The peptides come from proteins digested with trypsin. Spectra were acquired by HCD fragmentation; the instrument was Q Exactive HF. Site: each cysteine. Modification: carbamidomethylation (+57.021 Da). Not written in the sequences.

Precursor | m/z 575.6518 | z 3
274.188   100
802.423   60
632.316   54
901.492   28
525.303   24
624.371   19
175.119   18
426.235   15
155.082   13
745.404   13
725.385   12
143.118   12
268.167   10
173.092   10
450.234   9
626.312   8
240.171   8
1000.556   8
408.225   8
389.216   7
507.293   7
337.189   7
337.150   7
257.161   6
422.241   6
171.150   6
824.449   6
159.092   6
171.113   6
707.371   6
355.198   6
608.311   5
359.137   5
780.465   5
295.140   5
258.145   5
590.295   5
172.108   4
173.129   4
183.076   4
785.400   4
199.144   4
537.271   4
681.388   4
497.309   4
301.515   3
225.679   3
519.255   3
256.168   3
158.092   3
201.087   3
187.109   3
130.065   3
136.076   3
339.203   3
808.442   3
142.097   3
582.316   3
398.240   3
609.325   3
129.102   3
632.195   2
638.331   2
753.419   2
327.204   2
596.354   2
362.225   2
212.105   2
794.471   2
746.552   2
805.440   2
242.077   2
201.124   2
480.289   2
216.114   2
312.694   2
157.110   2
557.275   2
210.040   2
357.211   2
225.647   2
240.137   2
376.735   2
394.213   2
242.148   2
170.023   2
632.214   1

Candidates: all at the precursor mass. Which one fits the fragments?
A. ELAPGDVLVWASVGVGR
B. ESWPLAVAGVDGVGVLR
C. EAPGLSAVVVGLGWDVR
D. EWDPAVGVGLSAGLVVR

Answer: C
Looking at matched b and y ions, we get 1 for A, 1 for B, 12 for C and 2 for D.

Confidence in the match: secure, 99%
Fragment annotation: 175.119 (y1), 274.188 (y2), 389.216 (y3), 632.316 (y5), 745.404 (y6), 802.423 (y7), 901.492 (y8), 1000.556 (y9), 201.087 (b2), 626.312 (b7), 725.385 (b8), 824.449 (b9), 157.110 (y1-H2O), 158.092 (y1-NH3), 257.161 (y2-NH3), 785.400 (y7-NH3), 183.076 (b2-H2O), 337.150 (b4-H2O), 450.234 (b5-H2O), 537.271 (b6-H2O), 608.311 (b7-H2O), 707.371 (b8-H2O), 173.092 (a2), 143.118 (internal GL-CO), 155.082 (internal PG), 171.113 (internal GL), 171.150 (internal VV-CO), 173.129 (internal LS-CO), 199.144 (internal VV), 201.124 (internal LS), 256.168 (internal VVG), 258.145 (internal GLS), 268.167 (internal PGL), 327.204 (internal VGLG), 339.203 (internal APGL), 355.198 (internal PGLS), 359.137 (internal GWD), 426.235 (internal PGLSA), 525.303 (internal PGLSAV), 159.092 (imm. W)